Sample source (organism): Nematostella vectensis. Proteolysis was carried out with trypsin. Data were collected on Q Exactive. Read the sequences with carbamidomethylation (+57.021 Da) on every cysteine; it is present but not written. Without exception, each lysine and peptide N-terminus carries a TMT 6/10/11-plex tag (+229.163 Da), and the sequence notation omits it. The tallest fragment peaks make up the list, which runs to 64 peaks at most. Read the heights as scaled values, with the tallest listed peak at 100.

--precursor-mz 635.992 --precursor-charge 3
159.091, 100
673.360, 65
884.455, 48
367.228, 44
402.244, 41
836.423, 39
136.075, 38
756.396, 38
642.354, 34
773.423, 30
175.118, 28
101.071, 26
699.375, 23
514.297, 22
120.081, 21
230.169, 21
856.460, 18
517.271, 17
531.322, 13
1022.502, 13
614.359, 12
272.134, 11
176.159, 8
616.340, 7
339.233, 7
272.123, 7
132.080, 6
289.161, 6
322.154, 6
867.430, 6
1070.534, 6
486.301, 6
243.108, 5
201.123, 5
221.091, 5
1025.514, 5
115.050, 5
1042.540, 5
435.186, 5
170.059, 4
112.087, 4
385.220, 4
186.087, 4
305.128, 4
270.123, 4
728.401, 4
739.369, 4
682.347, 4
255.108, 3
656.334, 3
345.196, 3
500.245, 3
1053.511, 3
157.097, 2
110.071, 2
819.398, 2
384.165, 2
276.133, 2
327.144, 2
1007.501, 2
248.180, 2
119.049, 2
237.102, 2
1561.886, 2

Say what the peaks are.
175.12 y1 +R, 289.16 y2 +N, 402.24 y3 +I, 517.27 y4 +D, 616.34 y5 +V, 673.36 y6 +G, 836.42 y7 +Y, 1022.50 y8 +W, 367.23 b1 +H, 514.30 b2 +F, 642.35 b3 +Q, 699.38 b4 +G, 756.40 b5 +G, 884.46 b6 +Q, 1070.53 b7 +W, 272.13 y2-NH3, 385.22 y3-NH3, 500.25 y4-NH3, 656.33 y6-NH3, 819.40 y7-NH3, 682.35 b4-NH3, 739.37 b5-NH3, 867.43 b6-NH3, 1053.51 b7-NH3, 339.23 a1, 486.30 a2, 614.36 a3, 728.40 a5, 856.46 a6, 1042.54 a7, 115.05 int(GG), 157.10 int(GV), 186.09 int(QG), 221.09 int(YG), 243.11 int(QGG), 272.12 int(GVD), 276.13 int(FQ), 435.19 int(YGVD), 101.07 imm Q, 110.07 imm H, 112.09 imm R-NH3, 120.08 imm F, 136.08 imm Y, 159.09 imm W, 230.17 tag ion

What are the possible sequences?
1) HFQGGQWYGVDINR | 0.99

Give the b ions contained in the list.
b1, b2, b3, b4, b5, b6 and b7.

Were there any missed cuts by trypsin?
No, none.

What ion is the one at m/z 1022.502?
Peak at m/z 1022.502, assigned y8: the last 8 residues (WYGVDINR), charge 1+.

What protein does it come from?
T-complex protein 1 subunit eta (NEMVEDRAFT_v1g238513, A7RIF0), residues 467 to 480.